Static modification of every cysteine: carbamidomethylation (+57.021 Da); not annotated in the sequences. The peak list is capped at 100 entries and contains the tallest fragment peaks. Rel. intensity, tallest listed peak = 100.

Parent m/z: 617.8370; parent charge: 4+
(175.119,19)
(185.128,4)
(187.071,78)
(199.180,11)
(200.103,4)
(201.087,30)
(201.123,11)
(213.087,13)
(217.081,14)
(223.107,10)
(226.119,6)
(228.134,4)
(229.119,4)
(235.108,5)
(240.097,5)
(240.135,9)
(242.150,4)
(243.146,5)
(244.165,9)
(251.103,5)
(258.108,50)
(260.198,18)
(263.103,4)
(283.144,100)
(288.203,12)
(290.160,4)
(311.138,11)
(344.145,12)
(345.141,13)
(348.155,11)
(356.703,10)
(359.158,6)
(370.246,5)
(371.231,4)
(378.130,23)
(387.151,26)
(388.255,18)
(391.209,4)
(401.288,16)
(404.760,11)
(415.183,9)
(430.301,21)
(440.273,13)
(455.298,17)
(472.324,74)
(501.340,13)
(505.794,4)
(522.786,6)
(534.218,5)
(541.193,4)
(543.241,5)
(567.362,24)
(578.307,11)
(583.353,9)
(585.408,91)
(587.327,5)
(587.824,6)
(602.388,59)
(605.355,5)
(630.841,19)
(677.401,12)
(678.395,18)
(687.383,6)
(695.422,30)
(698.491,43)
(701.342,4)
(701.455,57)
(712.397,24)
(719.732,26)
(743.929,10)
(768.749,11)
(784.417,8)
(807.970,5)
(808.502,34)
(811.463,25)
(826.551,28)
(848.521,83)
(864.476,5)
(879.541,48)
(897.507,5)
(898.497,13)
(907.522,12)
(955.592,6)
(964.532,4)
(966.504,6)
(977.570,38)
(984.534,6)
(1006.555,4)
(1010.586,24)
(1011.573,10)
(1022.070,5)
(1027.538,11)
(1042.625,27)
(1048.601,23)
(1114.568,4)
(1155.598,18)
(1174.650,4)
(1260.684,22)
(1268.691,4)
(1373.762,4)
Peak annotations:
y2: 260.198
a2: 283.144
b2: 311.138
internal-Q[+0.9840]KI: 371.231
y7(2+): 404.760
y4: 430.301
y8(2+): 440.273
y5: 567.362
y15(3+): 587.327
b10-H2O(2+): 587.824
y6-NH3: 678.395
y6: 695.422
y7: 808.502
y8: 879.541
b8: 966.504
y18(2+): 1022.070
b10-H2O: 1174.650
Possible peptides:
  YFDVIAQ[+0.9840]KIISYM[+15.9949]AIQHGLIK (65%)
  YFDVIAQKIISYM[+15.9949]AIQHGLIK at M+1 (25%)
Protein: Uncharacterized protein (NEMVEDRAFT_v1g248130, A7SYQ0)
Protein positions: 66-86
Protein's organism: Nematostella vectensis
Observed mass: 2467.319 Da

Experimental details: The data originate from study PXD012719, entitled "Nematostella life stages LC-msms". In terms of species, the sample is from Nematostella vectensis. The proteins underwent trypsin digestion. Mass spectrometer Q Exactive, fragmentation HCD.